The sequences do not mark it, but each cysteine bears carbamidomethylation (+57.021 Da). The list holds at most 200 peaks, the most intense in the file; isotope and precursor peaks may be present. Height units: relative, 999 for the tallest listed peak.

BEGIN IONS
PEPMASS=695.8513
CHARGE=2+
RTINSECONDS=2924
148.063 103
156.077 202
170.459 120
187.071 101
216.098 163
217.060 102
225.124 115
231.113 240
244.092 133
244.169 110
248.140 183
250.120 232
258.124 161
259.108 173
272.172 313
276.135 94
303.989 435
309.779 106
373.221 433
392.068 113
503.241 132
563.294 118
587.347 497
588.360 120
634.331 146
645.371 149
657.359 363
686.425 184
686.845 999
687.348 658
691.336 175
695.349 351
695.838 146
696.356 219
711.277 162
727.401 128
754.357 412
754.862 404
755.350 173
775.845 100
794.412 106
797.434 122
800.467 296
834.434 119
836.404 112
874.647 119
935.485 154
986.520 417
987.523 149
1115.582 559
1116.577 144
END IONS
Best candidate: QFEGENVTITPR
ID confidence: 99%
Modifications: none
Chemical formula: C60H95N17O21
Theoretical neutral mass: 1389.6888 Da
Precursor error: -0.6 ppm
Explained intensity: 49%
Cleavages seen: 7 of 11
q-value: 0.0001
Species: Danio rerio
Residues whose order the peaks leave open: Q1-F2, G4-E5, T8-I9, P11-R12
Fragment annotation: y2 272.17 | y3 373.22 | y5 587.35 | y6 686.43 | y7 800.47 | y9 986.52 | y10 1115.58 | b2 276.14 | b2-H2O 258.12 | b2-NH3 259.11 | a2 248.14 | p-H2O^2 686.85 | int(EG) 187.07 | int(EN-CO) 216.10 | int(EN) 244.09 | p-H2O^2+i 687.35 | y9+i 987.52 | y10+i 1116.58

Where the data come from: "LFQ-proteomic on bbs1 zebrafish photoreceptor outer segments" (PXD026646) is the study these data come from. Organism of origin: Danio rerio. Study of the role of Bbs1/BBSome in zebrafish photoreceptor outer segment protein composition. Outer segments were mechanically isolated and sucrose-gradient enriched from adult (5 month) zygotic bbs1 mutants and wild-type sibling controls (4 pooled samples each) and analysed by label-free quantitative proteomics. Recorded for this sample: material: photoreceptor outer segments (retina); genotype: bbs1 knockout; time: adult, 5 months; extract: sucrose gradient enriched outer segments. Digestion of the proteins employed trypsin. Peptides were fragmented with HCD and the spectra were recorded on Q Exactive HF.